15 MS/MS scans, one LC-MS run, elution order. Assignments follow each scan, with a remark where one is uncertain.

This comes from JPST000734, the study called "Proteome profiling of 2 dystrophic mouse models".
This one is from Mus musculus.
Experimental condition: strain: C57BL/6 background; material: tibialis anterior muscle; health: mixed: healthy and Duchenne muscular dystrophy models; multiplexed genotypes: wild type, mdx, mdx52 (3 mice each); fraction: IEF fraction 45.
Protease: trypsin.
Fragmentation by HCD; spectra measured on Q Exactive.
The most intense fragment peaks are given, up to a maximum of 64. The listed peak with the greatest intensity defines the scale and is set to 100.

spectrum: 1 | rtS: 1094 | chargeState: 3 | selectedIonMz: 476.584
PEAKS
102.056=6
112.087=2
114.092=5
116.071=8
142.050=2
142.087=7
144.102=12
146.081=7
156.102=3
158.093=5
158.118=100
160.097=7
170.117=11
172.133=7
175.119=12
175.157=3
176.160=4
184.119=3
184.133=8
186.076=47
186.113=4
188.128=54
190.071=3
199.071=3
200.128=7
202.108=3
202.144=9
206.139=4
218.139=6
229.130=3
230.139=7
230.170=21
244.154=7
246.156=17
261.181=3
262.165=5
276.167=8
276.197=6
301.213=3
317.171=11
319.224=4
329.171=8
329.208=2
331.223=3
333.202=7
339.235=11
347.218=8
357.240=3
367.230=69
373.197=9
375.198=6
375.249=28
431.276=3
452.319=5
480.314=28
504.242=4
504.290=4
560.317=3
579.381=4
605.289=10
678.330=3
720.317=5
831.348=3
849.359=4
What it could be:
1. (tmt)-HIVEDTEEAR (prob. 99%)
Matched intensity: 32%; Protein: Methionine synthase (Mtr, A6H5Y3)
Assigned peaks: 175.119 (y1), 246.156 (y2), 375.198 (y3), 504.242 (y4), 605.289 (y5), 720.317 (y6), 849.359 (y7), 367.230 (b1), 184.119 (b1++), 480.314 (b2), 579.381 (b3), 158.093 (y1-NH3), 229.130 (y2-NH3), 831.348 (y7-H2O), 339.235 (a1), 452.319 (a2), 102.056 (imm(E)), 112.087 (imm(R-NH3)), 230.170 (cleaved tag)

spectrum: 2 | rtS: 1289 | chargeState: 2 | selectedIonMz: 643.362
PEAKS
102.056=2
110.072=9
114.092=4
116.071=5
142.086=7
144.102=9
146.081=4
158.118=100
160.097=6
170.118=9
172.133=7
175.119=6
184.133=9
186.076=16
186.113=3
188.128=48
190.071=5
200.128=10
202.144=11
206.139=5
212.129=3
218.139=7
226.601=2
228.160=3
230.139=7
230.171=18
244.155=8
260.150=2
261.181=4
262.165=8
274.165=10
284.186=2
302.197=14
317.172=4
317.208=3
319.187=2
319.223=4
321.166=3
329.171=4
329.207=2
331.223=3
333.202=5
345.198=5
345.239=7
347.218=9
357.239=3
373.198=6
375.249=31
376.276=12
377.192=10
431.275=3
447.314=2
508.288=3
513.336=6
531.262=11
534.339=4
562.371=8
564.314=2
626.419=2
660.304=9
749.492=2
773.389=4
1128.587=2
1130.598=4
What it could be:
1. (tmt)-DADELHK(tmt) (prob. 75%)
2. (tmt)-DADEIHK(tmt) (prob. 15%)
Assigned peaks for the leading candidate: 376.276 (y1), 513.336 (y2), 626.419 (y3), 345.198 (b1), 531.262 (b3), 660.304 (b4), 773.389 (b5), 102.056 (imm(E)), 110.072 (imm(H)), 230.171 (cleaved tag)

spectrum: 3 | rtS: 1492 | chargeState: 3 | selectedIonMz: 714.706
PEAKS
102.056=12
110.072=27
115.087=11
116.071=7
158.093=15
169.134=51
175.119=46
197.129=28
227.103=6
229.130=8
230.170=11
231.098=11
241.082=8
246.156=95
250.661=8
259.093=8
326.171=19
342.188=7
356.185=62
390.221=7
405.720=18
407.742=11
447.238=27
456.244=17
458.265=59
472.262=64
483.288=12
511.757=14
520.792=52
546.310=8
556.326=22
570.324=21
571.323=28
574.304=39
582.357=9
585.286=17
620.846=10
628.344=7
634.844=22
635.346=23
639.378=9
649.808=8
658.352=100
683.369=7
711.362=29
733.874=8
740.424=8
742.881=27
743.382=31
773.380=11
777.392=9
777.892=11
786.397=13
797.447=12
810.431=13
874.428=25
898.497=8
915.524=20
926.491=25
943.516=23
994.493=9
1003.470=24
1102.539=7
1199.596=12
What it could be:
1. (tmt)-NRVGTGEPVETDSPVEAR (prob. 99%)
Matched intensity: 67%; Protein: Titin (Ttn, A2ASS6)
Assigned peaks: 175.119 (y1), 246.156 (y2), 571.323 (y5), 658.352 (y6), 773.380 (y7), 874.428 (y8), 1003.470 (y9), 1102.539 (y10), 1199.596 (y11), 250.661 (b2++), 407.742 (b6++), 943.516 (b7), 472.262 (b7++), 520.792 (b8++), 570.324 (b9++), 634.844 (b10++), 742.881 (b12++), 786.397 (b13++), 158.093 (y1-NH3), 229.130 (y2-NH3), 483.288 (b2-NH3), 582.357 (b3-NH3), 639.378 (b4-NH3), 740.424 (b5-NH3), 797.447 (b6-NH3), 926.491 (b7-NH3), 733.874 (b12-H2O++), 777.392 (b13-H2O++), 915.524 (a7), 169.134 (internal PV-CO), 197.129 (internal PV), 227.103 (internal EP), 231.098 (internal ET), 326.171 (internal EPV), 102.056 (imm(E)), 230.170 (cleaved tag), 635.346 (b10++ iso1), 743.382 (b12++ iso1), 777.892 (b13-H2O++ iso1)

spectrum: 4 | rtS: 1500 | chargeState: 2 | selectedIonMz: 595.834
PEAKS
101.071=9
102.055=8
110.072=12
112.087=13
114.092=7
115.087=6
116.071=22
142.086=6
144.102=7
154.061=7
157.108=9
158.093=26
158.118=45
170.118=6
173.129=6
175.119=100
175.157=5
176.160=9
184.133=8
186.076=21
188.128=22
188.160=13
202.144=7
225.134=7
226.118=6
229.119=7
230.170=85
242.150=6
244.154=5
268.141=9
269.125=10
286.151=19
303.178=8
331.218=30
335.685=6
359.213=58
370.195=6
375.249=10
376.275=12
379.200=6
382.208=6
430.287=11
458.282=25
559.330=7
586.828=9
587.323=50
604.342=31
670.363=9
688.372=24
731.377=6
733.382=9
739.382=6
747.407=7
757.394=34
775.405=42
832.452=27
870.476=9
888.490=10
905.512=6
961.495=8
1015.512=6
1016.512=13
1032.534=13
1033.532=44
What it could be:
1. (tmt)-EVETSLQR (prob. 99%)
Matched intensity: 63%; Protein: Utrophin (Utrn, E9Q6R7)
Assigned peaks: 175.119 (y1), 303.178 (y2), 604.342 (y5), 733.382 (y6), 832.452 (y7), 359.213 (b1), 458.282 (b2), 587.323 (b3), 688.372 (b4), 775.405 (b5), 888.490 (b6), 157.108 (y1-H2O), 158.093 (y1-NH3), 286.151 (y2-NH3), 670.363 (b4-H2O), 757.394 (b5-H2O), 870.476 (b6-H2O), 331.218 (a1), 430.287 (a2), 559.330 (a3), 747.407 (a5), 586.828 (precursor-H2O++), 229.119 (internal VE), 242.150 (internal LQ), 101.071 (imm(Q)), 102.055 (imm(E)), 112.087 (imm(R-NH3)), 230.170 (cleaved tag)

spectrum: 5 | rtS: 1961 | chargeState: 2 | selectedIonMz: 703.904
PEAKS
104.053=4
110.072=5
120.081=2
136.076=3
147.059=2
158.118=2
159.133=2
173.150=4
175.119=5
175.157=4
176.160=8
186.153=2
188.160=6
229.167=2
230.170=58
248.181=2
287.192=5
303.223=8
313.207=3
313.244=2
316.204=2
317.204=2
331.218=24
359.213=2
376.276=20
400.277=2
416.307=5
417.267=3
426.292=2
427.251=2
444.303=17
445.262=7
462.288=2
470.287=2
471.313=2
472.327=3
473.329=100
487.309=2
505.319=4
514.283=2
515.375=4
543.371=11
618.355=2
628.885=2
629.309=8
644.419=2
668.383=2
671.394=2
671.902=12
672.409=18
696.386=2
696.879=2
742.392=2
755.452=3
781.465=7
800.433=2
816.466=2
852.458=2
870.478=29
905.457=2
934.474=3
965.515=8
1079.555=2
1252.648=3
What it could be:
1. (tmt)-TLVEM(ox)DPK(tmt) (prob. 99%)
Matched intensity: 70%; Protein: Kelch domain-containing protein 4 (Klhdc4, Q921I2)
Assigned peaks: 376.276 (y1), 473.329 (y2), 331.218 (b1), 444.303 (b2), 543.371 (b3), 672.409 (b4), 934.474 (b6), 671.394 (y4-CH4SO), 800.433 (y5-CH4SO), 426.292 (b2-H2O), 755.452 (b5-CH4SO), 870.478 (b6-CH4SO), 303.223 (a1), 416.307 (a2), 515.375 (a3), 644.419 (a4), 671.902 (precursor-CH4SO++), 104.053 (imm(M)), 230.170 (cleaved tag)

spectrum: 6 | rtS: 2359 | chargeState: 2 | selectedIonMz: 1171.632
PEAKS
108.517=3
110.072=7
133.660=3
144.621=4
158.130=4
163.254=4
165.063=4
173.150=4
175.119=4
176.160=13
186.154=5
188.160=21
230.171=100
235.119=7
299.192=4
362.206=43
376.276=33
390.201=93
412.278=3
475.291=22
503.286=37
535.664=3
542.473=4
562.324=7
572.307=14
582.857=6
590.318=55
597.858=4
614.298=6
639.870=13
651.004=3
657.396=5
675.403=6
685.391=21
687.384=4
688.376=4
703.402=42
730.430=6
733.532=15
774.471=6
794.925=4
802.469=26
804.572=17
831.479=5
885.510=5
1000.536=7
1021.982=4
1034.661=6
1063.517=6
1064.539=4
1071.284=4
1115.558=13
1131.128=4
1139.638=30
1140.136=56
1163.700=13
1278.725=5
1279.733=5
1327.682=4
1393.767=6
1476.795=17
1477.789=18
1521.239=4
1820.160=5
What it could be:
1. (tmt)-C(cam)LSLVM(ox)DDETEAK(tmt)K(tmt) (prob. 99%)
Matched intensity: 81%; Protein: Nexilin (Nexn, Q7TPW1)
Assigned peaks: 376.276 (y1), 733.532 (y2), 804.572 (y3), 1034.661 (y5), 1163.700 (y6), 1278.725 (y7), 639.870 (y7++), 1393.767 (y8), 390.201 (b1), 503.286 (b2), 590.318 (b3), 703.402 (b4), 802.469 (b5), 1064.539 (b7), 688.376 (y8-H2O++), 1476.795 (y9-CH4SO), 572.307 (b3-H2O), 685.391 (b4-H2O), 885.510 (b6-CH4SO), 1000.536 (b7-CH4SO), 1115.558 (b8-CH4SO), 362.206 (a1), 475.291 (a2), 562.324 (a3), 675.403 (a4), 774.471 (a5), 1139.638 (precursor-CH4SO++), 230.171 (cleaved tag), 1140.136 (precursor-CH4SO++ iso1), 1279.733 (y7 iso1), 1477.789 (y9-CH4SO iso1)

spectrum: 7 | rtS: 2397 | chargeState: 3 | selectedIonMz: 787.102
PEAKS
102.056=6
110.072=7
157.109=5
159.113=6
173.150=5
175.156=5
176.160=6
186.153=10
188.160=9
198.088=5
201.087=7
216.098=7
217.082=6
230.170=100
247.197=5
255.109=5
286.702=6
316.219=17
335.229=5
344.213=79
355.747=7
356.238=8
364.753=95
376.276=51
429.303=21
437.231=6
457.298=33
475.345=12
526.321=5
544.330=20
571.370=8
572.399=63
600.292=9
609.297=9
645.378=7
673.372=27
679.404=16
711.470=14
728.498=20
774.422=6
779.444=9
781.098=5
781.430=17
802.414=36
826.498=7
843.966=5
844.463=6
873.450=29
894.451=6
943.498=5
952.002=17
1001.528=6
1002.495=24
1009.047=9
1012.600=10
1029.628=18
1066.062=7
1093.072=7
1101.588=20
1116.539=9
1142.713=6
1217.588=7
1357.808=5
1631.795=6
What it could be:
1. (tmt)-NLSEEAENTISVDRPVK(tmt) (prob. 99%)
Matched intensity: 85%; Protein: Calpain-3 (Capn3, Q64691)
Assigned peaks: 376.276 (y1), 475.345 (y2), 572.399 (y3), 286.702 (y3++), 728.498 (y4), 364.753 (y4++), 1029.628 (y7), 1142.713 (y8), 1357.808 (y10), 679.404 (y10++), 779.444 (y12++), 843.966 (y13++), 952.002 (y15++), 344.213 (b1), 457.298 (b2), 544.330 (b3), 673.372 (b4), 802.414 (b5), 873.450 (b6), 1002.495 (b7), 1116.539 (b8), 1217.588 (b9), 1631.795 (b13), 894.451 (b14++), 711.470 (y4-NH3), 356.238 (y4-NH3++), 826.498 (y5-NH3), 1012.600 (y7-NH3), 943.498 (y15-NH3++), 526.321 (b3-H2O), 316.219 (a1), 429.303 (a2), 645.378 (a4), 774.422 (a5), 781.098 (precursor-H2O+++), 781.430 (precursor-NH3+++), 198.088 (internal NT-H2O), 201.087 (internal EA), 216.098 (internal NT), 217.082 (internal SE), 102.056 (imm(E)), 230.170 (cleaved tag), 844.463 (y13++ iso1)

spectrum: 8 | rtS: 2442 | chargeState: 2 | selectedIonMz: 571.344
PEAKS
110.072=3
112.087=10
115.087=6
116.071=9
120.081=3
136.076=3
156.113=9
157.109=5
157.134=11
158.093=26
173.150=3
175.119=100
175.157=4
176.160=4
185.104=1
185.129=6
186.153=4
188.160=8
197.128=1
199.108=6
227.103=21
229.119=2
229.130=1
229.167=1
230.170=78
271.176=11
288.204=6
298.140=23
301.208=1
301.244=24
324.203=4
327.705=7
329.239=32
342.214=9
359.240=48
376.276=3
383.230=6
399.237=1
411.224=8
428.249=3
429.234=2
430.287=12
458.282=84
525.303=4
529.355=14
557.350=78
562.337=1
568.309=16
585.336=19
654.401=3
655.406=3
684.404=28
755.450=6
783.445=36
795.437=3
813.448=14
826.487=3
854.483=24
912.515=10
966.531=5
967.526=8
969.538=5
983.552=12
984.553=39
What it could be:
1. (tmt)-VEVPEALR (prob. 99%)
Matched intensity: 82%; Protein: Leiomodin-2 (Lmod2, Q3UHZ5)
Assigned peaks: 175.119 (y1), 288.204 (y2), 359.240 (y3), 585.336 (y5), 684.404 (y6), 813.448 (y7), 329.239 (b1), 458.282 (b2), 557.350 (b3), 654.401 (b4), 783.445 (b5), 854.483 (b6), 157.109 (y1-H2O), 158.093 (y1-NH3), 271.176 (y2-NH3), 342.214 (y3-NH3), 568.309 (y5-NH3), 795.437 (y7-H2O), 301.244 (a1), 430.287 (a2), 529.355 (a3), 755.450 (a5), 826.487 (a6), 562.337 (precursor-H2O++), 157.134 (internal AL-CO), 185.129 (internal AL), 197.128 (internal VP), 199.108 (internal PE-CO), 227.103 (internal PE), 229.119 (internal EV), 298.140 (internal PEA), 411.224 (internal PEAL), 112.087 (imm(R-NH3)), 230.170 (cleaved tag)

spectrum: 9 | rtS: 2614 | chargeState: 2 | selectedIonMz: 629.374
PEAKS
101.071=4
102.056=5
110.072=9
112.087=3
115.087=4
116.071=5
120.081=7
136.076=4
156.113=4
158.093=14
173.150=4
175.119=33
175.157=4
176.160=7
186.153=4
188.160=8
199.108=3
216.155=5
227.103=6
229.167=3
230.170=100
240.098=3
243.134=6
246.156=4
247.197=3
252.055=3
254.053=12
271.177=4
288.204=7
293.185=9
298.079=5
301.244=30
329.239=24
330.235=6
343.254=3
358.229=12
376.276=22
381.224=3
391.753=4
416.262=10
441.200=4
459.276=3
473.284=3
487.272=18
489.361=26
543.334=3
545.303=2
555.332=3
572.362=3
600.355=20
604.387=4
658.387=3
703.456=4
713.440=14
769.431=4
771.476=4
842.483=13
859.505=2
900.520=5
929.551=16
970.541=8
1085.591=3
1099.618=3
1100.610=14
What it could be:
1. (tmt)-QELLEQLR (prob. 99%)
Matched intensity: 49%; Protein: Rootletin (Crocc, Q8CJ40)
Assigned peaks: 175.119 (y1), 288.204 (y2), 416.262 (y3), 545.303 (y4), 658.387 (y5), 771.476 (y6), 900.520 (y7), 358.229 (b1), 487.272 (b2), 600.355 (b3), 713.440 (b4), 842.483 (b5), 970.541 (b6), 158.093 (y1-NH3), 271.177 (y2-NH3), 330.235 (a1), 459.276 (a2), 572.362 (a3), 101.071 (imm(Q)), 102.056 (imm(E)), 112.087 (imm(R-NH3)), 230.170 (cleaved tag)
Probable second peptide in the scan: (tmt)-VPEVDIK(tmt) [z=2] - 376.276 (y1), 489.361 (y2), 555.332 (b3), 604.387 (y3), 703.456 (y4), 769.431 (b5), 929.551 (y6)

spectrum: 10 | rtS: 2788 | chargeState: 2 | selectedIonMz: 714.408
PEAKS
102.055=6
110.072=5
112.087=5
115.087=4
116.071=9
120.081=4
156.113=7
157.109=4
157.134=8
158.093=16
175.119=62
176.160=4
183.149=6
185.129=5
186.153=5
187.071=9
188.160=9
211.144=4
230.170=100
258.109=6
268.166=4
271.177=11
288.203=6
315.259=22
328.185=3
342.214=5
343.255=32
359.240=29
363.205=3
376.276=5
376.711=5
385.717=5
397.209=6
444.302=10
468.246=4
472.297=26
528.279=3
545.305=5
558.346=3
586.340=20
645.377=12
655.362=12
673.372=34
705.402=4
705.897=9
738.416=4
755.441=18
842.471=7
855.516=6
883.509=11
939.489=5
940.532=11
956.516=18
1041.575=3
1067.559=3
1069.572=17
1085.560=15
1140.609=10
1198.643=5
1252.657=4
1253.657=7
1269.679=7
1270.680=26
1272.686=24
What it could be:
1. (tmt)-LENSPLGEALR (prob. 99%)
Matched intensity: 81%; Protein: OCIA domain-containing protein 1 (Ociad1, Q9CRD0)
Assigned peaks: 175.119 (y1), 288.203 (y2), 359.240 (y3), 545.305 (y5), 755.441 (y7), 842.471 (y8), 956.516 (y9), 1085.560 (y10), 343.255 (b1), 472.297 (b2), 586.340 (b3), 673.372 (b4), 883.509 (b6), 940.532 (b7), 1069.572 (b8), 1140.609 (b9), 157.109 (y1-H2O), 158.093 (y1-NH3), 271.177 (y2-NH3), 342.214 (y3-NH3), 528.279 (y5-NH3), 738.416 (y7-NH3), 939.489 (y9-NH3), 655.362 (b4-H2O), 315.259 (a1), 444.302 (a2), 558.346 (a3), 645.377 (a4), 855.516 (a6), 1041.575 (a8), 705.402 (precursor-H2O++), 705.897 (precursor-NH3++), 157.134 (internal AL-CO), 183.149 (internal PL-CO), 185.129 (internal AL), 187.071 (internal GE), 211.144 (internal PL), 258.109 (internal GEA), 268.166 (internal PLG), 397.209 (internal PLGE), 468.246 (internal PLGEA), 102.055 (imm(E)), 112.087 (imm(R-NH3)), 230.170 (cleaved tag)

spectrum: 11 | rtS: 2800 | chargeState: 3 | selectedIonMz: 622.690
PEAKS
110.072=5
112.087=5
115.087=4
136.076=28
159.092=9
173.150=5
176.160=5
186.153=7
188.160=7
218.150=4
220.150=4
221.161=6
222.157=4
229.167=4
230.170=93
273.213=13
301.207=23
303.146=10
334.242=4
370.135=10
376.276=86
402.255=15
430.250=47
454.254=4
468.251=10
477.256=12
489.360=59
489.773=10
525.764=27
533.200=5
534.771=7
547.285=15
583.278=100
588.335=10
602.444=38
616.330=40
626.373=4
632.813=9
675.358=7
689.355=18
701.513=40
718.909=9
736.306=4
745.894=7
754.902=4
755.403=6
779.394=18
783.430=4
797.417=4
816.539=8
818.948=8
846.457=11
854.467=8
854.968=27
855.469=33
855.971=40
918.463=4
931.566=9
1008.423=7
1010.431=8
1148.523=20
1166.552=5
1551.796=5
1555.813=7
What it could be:
1. (tmt)-AEWYRDDVLLK(tmt) (prob. 99%)
Matched intensity: 70%; Protein: Myomesin 2 (Myom2, Q14BI5)
Assigned peaks: 376.276 (y1), 489.360 (y2), 602.444 (y3), 701.513 (y4), 816.539 (y5), 931.566 (y6), 718.909 (y9++), 783.430 (y10++), 301.207 (b1), 430.250 (b2), 616.330 (b3), 779.394 (b4), 468.251 (b5++), 525.764 (b6++), 583.278 (b7++), 632.813 (b8++), 689.355 (b9++), 745.894 (b10++), 918.463 (b5-NH3), 1148.523 (b7-NH3), 273.213 (a1), 402.255 (a2), 588.335 (a3), 112.087 (imm(R-NH3)), 136.076 (imm(Y)), 159.092 (imm(W)), 230.170 (cleaved tag)

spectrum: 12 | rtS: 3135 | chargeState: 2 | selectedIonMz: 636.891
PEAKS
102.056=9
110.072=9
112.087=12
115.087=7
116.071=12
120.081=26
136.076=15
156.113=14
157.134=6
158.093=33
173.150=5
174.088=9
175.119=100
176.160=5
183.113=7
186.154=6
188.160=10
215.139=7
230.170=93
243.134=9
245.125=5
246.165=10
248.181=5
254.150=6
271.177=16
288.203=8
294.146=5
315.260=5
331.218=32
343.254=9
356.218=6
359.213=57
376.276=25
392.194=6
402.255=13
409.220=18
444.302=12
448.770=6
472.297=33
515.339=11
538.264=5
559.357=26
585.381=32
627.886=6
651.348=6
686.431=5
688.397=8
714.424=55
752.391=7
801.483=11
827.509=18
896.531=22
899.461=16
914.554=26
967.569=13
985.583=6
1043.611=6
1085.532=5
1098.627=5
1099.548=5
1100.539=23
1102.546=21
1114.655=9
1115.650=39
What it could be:
1. (tmt)-EILELSALR (prob. 99%)
Matched intensity: 60%; Protein: TBC1 domain family member 2B (Tbc1d2b, Q3U0J8)
Assigned peaks: 175.119 (y1), 288.203 (y2), 559.357 (y5), 688.397 (y6), 801.483 (y7), 359.213 (b1), 472.297 (b2), 585.381 (b3), 714.424 (b4), 827.509 (b5), 985.583 (b7), 158.093 (y1-NH3), 271.177 (y2-NH3), 896.531 (b6-H2O), 967.569 (b7-H2O), 331.218 (a1), 444.302 (a2), 686.431 (a4), 627.886 (precursor-H2O++), 215.139 (internal LE-CO), 243.134 (internal LE), 356.218 (internal ILE), 102.056 (imm(E)), 112.087 (imm(R-NH3)), 230.170 (cleaved tag)

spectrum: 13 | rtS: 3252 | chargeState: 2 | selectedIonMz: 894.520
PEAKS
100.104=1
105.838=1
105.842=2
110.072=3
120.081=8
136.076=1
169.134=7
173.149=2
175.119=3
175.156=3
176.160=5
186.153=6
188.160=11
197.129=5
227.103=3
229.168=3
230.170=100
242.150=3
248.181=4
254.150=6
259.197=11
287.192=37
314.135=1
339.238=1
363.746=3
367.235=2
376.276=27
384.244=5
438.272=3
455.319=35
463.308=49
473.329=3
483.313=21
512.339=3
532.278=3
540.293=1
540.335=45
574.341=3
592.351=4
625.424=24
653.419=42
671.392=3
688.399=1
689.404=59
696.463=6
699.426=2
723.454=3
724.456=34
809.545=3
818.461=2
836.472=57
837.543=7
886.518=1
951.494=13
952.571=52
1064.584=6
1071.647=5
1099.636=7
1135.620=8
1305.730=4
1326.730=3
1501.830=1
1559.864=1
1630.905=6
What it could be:
1. (tmt)-GPVGLAIDFPESK(tmt) (prob. 99%)
Matched intensity: 90%; Protein: Prolow-density lipoprotein receptor-related protein 1 (Lrp1, Q91ZX7)
Assigned peaks: 376.276 (y1), 463.308 (y2), 592.351 (y3), 689.404 (y4), 836.472 (y5), 951.494 (y6), 1064.584 (y7), 1135.620 (y8), 1305.730 (y10), 287.192 (b1), 384.244 (b2), 483.313 (b3), 540.335 (b4), 653.419 (b5), 724.456 (b6), 837.543 (b7), 952.571 (b8), 1099.636 (b9), 574.341 (y3-H2O), 671.392 (y4-H2O), 818.461 (y5-H2O), 259.197 (a1), 455.319 (a3), 512.339 (a4), 625.424 (a5), 696.463 (a6), 809.545 (a7), 1071.647 (a9), 169.134 (internal PV-CO), 197.129 (internal PV), 227.103 (internal PE), 242.150 (internal GLA), 254.150 (internal PVG), 314.135 (internal PES), 367.235 (internal PVGL), 438.272 (internal PVGLA), 120.081 (imm(F)), 230.170 (cleaved tag)

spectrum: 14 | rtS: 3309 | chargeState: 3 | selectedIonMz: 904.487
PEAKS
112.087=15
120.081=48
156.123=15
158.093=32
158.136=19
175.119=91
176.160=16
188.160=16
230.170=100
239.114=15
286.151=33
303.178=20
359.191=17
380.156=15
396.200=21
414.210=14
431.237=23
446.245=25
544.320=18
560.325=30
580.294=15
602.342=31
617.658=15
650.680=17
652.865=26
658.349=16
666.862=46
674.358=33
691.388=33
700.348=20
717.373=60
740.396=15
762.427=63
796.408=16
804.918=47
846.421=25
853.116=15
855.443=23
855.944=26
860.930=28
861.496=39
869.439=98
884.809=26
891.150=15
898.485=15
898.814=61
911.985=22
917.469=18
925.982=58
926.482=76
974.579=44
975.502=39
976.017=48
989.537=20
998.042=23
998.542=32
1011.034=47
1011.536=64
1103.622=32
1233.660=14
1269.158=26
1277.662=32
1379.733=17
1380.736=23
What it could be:
1. (tmt)-SERDEK(tmt)EFEELVAFIQQR (prob. 99%)
Matched intensity: 77%; Protein: Titin (Ttn, A2ASS6)
Assigned peaks: 175.119 (y1), 303.178 (y2), 431.237 (y3), 544.320 (y4), 691.388 (y5), 762.427 (y6), 861.496 (y7), 974.579 (y8), 1103.622 (y9), 1379.733 (y11), 998.042 (y14++), 446.245 (b2), 602.342 (b3), 717.373 (b4), 359.191 (b4++), 846.421 (b5), 666.862 (b7++), 740.396 (b8++), 804.918 (b9++), 869.439 (b10++), 925.982 (b11++), 1011.034 (b13++), 1269.158 (b17++), 158.093 (y1-NH3), 286.151 (y2-NH3), 414.210 (y3-NH3), 674.358 (y5-NH3), 989.537 (y14-NH3++), 700.348 (b4-NH3), 658.349 (b7-NH3++), 796.408 (b9-NH3++), 860.930 (b10-NH3++), 917.469 (b11-NH3++), 898.485 (precursor-H2O+++), 898.814 (precursor-NH3+++), 112.087 (imm(R-NH3)), 120.081 (imm(F)), 230.170 (cleaved tag), 926.482 (b11++ iso1), 998.542 (y14++ iso1), 1011.536 (b13++ iso1), 1380.736 (y11 iso1)

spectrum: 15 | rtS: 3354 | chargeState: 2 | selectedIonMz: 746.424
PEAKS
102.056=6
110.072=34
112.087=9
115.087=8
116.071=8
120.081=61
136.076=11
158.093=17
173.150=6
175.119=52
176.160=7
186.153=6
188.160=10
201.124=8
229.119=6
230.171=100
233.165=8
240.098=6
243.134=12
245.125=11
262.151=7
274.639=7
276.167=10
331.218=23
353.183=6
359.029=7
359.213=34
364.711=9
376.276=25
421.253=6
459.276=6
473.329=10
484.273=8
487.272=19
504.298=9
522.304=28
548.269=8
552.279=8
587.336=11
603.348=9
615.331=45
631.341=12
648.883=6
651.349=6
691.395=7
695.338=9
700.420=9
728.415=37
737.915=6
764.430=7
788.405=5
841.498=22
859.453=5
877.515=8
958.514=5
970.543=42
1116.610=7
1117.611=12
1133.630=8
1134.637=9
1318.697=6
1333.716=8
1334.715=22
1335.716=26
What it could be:
1. (tmt)-EQQLLEFLSR (prob. 99%)
Matched intensity: 66%; Protein: Tetratricopeptide repeat protein 5 (Ttc5, Q99LG4)
Assigned peaks: 175.119 (y1), 262.151 (y2), 522.304 (y4), 651.349 (y5), 764.430 (y6), 877.515 (y7), 1133.630 (y9), 359.213 (b1), 487.272 (b2), 615.331 (b3), 728.415 (b4), 841.498 (b5), 970.543 (b6), 1117.611 (b7), 158.093 (y1-NH3), 245.125 (y2-NH3), 504.298 (y4-H2O), 1116.610 (y9-NH3), 331.218 (a1), 459.276 (a2), 587.336 (a3), 700.420 (a4), 737.915 (precursor-NH3++), 201.124 (internal LS), 243.134 (internal LE), 484.273 (internal QLLE), 102.056 (imm(E)), 112.087 (imm(R-NH3)), 120.081 (imm(F)), 230.171 (cleaved tag), 1134.637 (y9 iso1)
Probable second peptide in the scan: (tmt)-M(ox)NGFIDQIDGIVHFETR [z=3] - 276.167 (y2), 548.269 (b3), 552.279 (y4), 695.338 (b4), 788.405 (y6), 958.514 (y8)